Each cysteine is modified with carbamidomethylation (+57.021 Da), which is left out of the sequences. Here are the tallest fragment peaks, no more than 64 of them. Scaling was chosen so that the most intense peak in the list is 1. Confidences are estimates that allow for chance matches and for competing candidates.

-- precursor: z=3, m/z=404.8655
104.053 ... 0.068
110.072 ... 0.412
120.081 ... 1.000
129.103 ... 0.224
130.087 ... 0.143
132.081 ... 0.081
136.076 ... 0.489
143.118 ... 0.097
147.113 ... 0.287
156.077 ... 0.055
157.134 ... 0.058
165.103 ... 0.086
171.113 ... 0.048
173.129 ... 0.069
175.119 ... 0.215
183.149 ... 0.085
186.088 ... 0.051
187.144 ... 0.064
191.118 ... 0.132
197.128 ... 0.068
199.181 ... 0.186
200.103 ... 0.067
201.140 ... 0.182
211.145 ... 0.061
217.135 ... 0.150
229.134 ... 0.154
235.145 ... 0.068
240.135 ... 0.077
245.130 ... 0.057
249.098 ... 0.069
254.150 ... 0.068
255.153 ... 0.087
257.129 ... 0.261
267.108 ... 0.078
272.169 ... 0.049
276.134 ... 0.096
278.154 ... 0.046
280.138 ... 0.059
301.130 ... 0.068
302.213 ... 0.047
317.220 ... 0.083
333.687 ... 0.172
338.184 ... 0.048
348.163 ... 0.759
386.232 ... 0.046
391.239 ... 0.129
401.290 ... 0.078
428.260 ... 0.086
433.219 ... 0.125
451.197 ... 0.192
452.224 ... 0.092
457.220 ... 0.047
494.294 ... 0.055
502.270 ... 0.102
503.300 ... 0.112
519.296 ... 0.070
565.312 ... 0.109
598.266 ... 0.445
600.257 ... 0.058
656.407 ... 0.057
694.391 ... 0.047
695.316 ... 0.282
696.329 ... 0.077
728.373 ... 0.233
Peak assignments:
  110.07 imm H
  120.08 imm F
  136.08 imm Y
  175.12 y1+
  191.12 a2+
  338.18 y2+
  433.22 y6++
  452.22 y3+
  565.31 y4+
  728.37 y5+
Peptide: AFEHYINYR [high]
Mods: none | Calculated mass: 1211.5724 Da | Precursor error: +1.9 ppm | Cleavages seen: 6 of 8 | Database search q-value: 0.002 | Specificity: one end was not made by the enzyme | Order taken from the database: A1-E3

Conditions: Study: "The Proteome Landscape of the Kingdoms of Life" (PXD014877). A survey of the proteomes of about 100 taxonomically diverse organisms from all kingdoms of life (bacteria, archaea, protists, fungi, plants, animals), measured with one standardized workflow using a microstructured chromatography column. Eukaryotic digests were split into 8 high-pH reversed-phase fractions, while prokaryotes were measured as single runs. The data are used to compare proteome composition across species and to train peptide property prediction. Recorded for this sample: organism: Gallus gallus; fraction: high-pH fraction 7. Digestion of the proteins employed trypsin. Spectra were acquired by HCD fragmentation; the instrument was Q Exactive.